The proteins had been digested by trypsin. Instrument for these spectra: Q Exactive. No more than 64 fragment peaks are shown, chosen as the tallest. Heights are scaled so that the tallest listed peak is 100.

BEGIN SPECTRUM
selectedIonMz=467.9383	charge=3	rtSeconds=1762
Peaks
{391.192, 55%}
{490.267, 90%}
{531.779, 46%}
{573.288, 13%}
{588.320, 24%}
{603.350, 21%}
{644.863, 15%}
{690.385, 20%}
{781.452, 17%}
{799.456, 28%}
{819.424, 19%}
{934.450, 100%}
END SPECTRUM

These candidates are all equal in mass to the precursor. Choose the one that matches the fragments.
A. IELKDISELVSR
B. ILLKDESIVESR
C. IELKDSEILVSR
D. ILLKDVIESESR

B: ILLKDESIVESR. Matched b and y ion counts: 4 for A, 10 for B, 1 for C and 6 for D.

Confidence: 99%
Fragment assignments: 934.450 y(8), 490.267 y(4), 391.192 y(3), 531.779 y(9)^2, 799.456 b(7), 588.320 y(10)^2, 603.350 y(5), 690.385 y(6), 819.424 y(7), 781.452 b(7)-H2O, 644.863 y(11)^2